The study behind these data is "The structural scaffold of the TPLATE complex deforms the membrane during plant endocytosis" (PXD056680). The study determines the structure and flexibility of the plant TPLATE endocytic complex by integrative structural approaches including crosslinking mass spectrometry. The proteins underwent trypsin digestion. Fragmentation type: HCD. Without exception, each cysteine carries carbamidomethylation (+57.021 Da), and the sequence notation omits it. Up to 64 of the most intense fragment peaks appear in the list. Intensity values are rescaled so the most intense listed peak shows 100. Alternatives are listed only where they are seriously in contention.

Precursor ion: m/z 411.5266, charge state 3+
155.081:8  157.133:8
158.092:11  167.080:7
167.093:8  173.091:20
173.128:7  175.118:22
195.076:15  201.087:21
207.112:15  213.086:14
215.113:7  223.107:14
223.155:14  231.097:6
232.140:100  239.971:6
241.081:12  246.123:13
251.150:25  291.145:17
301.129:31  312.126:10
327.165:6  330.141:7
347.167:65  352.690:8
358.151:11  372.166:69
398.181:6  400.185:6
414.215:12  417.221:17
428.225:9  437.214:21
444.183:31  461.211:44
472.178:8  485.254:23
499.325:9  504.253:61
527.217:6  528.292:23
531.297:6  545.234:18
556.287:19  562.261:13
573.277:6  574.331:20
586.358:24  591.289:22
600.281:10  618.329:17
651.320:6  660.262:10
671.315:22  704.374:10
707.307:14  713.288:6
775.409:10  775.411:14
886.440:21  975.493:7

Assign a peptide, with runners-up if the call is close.
AYHLADTNDGR
Probability: 99%

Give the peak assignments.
[(175.118, "y_1"), (232.140, "y_2"), (347.167, "y_3"), (461.211, "y_4"), (562.261, "y_5"), (372.166, "b_3"), (485.254, "b_4"), (556.287, "b_5"), (671.315, "b_6"), (158.092, "y_1-NH3"), (215.113, "y_2-NH3"), (330.141, "y_3-NH3"), (444.183, "y_4-NH3"), (545.234, "y_5-NH3"), (660.262, "y_6-NH3"), (207.112, "a_2"), (528.292, "a_5"), (223.155, "internal-HL-CO"), (251.150, "internal-HL"), (301.129, "internal-YH"), (414.215, "internal-YHL"), (437.214, "internal-HLAD")]